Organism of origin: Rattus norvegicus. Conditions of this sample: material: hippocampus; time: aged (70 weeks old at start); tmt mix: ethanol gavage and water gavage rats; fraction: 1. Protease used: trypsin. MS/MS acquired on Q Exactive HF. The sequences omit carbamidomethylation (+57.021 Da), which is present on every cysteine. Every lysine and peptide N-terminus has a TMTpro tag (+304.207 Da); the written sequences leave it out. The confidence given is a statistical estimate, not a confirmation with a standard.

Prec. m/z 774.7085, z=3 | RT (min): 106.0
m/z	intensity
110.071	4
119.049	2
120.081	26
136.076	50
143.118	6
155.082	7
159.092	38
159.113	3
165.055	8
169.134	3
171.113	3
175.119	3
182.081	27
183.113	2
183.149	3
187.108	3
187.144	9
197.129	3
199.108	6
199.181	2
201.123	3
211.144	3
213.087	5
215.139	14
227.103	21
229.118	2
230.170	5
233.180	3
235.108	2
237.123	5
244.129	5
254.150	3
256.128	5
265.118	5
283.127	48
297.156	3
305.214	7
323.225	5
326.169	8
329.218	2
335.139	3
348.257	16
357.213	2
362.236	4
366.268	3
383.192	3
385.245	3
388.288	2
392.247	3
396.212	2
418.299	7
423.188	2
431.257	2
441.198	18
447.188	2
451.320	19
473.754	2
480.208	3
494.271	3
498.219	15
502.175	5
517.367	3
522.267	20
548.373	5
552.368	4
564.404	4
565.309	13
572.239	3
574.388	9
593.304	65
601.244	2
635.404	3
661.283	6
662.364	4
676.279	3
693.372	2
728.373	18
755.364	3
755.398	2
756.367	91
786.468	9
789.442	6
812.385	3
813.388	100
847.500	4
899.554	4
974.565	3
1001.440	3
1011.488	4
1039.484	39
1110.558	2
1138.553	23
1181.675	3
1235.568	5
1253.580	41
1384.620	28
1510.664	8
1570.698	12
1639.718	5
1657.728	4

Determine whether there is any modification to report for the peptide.
Nope.

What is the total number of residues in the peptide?
18 residues long.

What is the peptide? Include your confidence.
GCAYGPEVDMWSVGIITY
Probability correct: 99%
Next best: none in contention

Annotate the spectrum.
136.08: immonium Y; 143.12: internal-GI-CO; 155.08: internal-GP; 159.09: immonium W; 159.11: internal-SV-CO; 171.11: internal-GI; 182.08: y1+; 187.11: internal-SV; 187.14: internal-IT-CO; 197.13: internal-IT-H2O; 199.11: internal-PE-CO; 201.12: internal-EV-CO; 215.14: internal-IT; 227.10: internal-PE; 229.12: internal-EV; 235.11: internal-AY; 244.13: internal-SVG; 265.12: y2-H2O+; 283.13: y2+; 305.21: intact tag; 326.17: internal-PEV; 357.21: internal-SVGI; 362.24: b1+; 383.19: internal-GPEV; 385.25: internal-GIIT; 396.21: y3+; 441.20: internal-PEVD; 447.19: internal-YGPE; 494.27: a2+; 522.27: b2+; 565.31: a3+; 572.24: internal-PEVDM; 593.30: b3+; 728.37: a4+; 756.37: b4+; 813.39: b5+; 1011.49: a7+; 1039.48: b7+; 1110.56: a8+; 1138.55: b8+; 1235.57: b9-H2O+; 1253.58: b9+; 1384.62: b10+; 1570.70: b11+; 1639.72: b12-H2O+; 1657.73: b12+

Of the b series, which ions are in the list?
b1, b2, b3, b4, b5, b7, b8, b9, b10, b11 and b12.

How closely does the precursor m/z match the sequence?
The m/z should be 774.7084 in theory, so the error is +0.2 ppm.

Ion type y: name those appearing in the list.
y1, y2 and y3.